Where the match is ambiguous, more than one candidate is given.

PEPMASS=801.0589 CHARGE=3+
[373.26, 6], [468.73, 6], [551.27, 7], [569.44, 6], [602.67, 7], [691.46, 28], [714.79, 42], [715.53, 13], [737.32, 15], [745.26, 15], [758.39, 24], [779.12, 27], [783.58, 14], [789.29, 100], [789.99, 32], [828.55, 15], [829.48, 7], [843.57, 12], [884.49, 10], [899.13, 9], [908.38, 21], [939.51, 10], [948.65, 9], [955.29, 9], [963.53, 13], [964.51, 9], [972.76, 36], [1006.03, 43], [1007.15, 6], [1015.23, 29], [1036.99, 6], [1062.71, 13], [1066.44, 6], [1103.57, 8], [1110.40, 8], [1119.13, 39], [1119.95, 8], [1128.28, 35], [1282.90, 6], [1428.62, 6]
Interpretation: EAEKEEEKPEVENDKEDLLK
Confidence in the match: confident
Calculated mass: 2400.1544 Da
Cleavages seen: 11 of 19
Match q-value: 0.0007
Precursor neutral mass: 2400.155 Da
Residues the ladder does not order: A2-E3, P9-V11, E12-D14, K15-D17
Peaks accounted for:
mz,ion
373.26,y3
569.44,b5-H2O
691.46,y17³⁺
745.26,y6
758.39,y19³⁺
779.12,y13²⁺
843.57,y14²⁺
899.13,y15-H2O²⁺
908.38,y15²⁺
948.65,b16-H2O²⁺
963.53,y16-H2O²⁺
972.76,y16²⁺
1006.03,b17-H2O²⁺
1015.23,b17²⁺
1036.99,y17²⁺
1062.71,b18-H2O²⁺
1103.57,y9
1119.13,b19-H2O²⁺
1128.28,b19²⁺
1428.62,y12

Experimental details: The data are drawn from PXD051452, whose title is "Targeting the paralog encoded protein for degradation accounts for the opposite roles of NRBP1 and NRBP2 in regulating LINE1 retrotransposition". Derived from Homo sapiens. Conditions of this sample: strain: MCF-7; material: cells; extract: immunoprecipitate, in-gel trypsin digest. Digestion of the proteins employed trypsin. MS2 resolution: low (0.5 m/z tolerance).